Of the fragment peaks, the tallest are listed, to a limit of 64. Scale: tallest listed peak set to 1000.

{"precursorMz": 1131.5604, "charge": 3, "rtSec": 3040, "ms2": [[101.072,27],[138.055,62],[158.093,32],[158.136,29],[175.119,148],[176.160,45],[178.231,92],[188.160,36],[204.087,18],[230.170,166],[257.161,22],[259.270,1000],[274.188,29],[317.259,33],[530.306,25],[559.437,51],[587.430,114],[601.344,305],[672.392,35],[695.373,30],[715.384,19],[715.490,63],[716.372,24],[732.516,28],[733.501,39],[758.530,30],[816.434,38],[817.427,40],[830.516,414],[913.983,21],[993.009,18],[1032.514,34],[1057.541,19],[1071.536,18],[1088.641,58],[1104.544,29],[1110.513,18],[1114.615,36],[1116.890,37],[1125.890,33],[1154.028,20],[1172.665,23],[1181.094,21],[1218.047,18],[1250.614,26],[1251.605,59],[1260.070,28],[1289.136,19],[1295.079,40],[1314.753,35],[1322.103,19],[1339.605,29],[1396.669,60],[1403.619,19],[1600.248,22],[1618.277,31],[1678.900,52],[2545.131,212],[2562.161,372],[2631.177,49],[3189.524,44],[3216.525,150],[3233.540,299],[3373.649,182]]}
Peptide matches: {"[TMT6plex]-K[TMT6plex]QNQQSAAGQGQFGTEFASETNAQQVR with an aluminium ion in place of three protons (+23.958 Da); the site is not settled": "90%"}
Protein match: Small, acid-soluble spore protein gamma-type (sspE, P07784) | Observed mass: 3391.659 Da
Fragment matches:
175.119: y1 +R
274.188: y2 +V
530.306: y4 +QQ
601.344: y5 +A
715.384: y6 +N
816.434: y7 +T
1032.514: y9 +SE
1250.614: y11 +FA
1403.619: y12 +E[Cation:Al]
1339.605: y25²⁺
587.430: b1 +[TMT6plex]-K[TMT6plex]
715.490: b2 +Q
1314.753: b8
1181.094: b18²⁺
1289.136: b20²⁺ +SE
1396.669: b22²⁺ +TN
158.093: y1-NH3
257.161: y2-NH3
559.437: a1
1125.890: p-NH3³⁺
101.072: immonium Q
230.170: whole tag

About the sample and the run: Source organism: Bacillus subtilis PY79. The study asks how metabolic differentiation during sporulation, which depends on the mdfA (yjbA) gene, affects the proteome of mature Bacillus subtilis spores. Wild-type and mdfA deletion spores were labelled with two TMT10plex tags (129C and 130N), combined, and split into eight high-pH reversed-phase fractions. Conditions of this sample: strain: PY79; material: mature spores; extract: high pH reversed-phase peptide fraction; fraction: 3. Enzymatic digestion was performed using trypsin. Acquisition instrument: Orbitrap Fusion.